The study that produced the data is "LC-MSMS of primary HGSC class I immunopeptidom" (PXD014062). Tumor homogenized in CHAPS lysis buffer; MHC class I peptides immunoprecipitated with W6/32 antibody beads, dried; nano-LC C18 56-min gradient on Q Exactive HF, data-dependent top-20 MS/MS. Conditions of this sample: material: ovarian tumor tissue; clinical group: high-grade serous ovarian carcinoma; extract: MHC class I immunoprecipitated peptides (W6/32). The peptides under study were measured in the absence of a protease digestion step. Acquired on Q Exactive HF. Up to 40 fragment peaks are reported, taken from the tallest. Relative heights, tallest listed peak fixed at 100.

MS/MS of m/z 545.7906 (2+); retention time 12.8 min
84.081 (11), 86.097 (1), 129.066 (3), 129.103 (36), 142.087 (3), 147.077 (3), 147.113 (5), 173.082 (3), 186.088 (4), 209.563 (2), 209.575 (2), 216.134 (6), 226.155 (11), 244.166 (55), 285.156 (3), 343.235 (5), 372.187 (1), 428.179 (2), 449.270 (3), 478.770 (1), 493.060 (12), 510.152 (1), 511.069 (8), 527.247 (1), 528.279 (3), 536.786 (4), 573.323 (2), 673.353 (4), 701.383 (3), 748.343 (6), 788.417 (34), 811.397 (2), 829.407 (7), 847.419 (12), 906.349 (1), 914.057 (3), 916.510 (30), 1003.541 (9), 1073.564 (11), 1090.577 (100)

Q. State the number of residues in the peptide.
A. Residues: 10.

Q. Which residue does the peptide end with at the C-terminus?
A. Lysine, symbol K.

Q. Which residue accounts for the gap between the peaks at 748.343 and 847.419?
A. The step is 99.076; valine (V) has residue mass 99.068 and matches it.

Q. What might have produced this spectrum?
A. SSKSQTEVPK
ID confidence: 0.99

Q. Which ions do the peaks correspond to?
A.
147.113 → y1
244.166 → y2
343.235 → y3
573.323 → y5
701.383 → y6
788.417 → y7
916.510 → y8
1003.541 → y9
748.343 → b7
847.419 → b8
129.103 → y1-H2O
226.155 → y2-H2O
285.156 → b3-H2O
372.187 → b4-H2O
829.407 → b8-H2O
147.077 → a2
536.786 → prec-H2O(2+)
1090.577 → prec
216.134 → internal-SK
84.081 → immonium K-NH3

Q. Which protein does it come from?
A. Proliferation marker protein Ki-67 (MKI67, P46013), residues 606 to 615.

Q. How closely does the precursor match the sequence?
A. The calculated m/z comes out at 545.7906, for an error of 0.0 ppm.

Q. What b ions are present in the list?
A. b7 and b8.

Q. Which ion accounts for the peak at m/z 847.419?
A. m/z 847.419 is labelled b8, which refers to the first 8 residues (SSKSQTEV), charge 1+.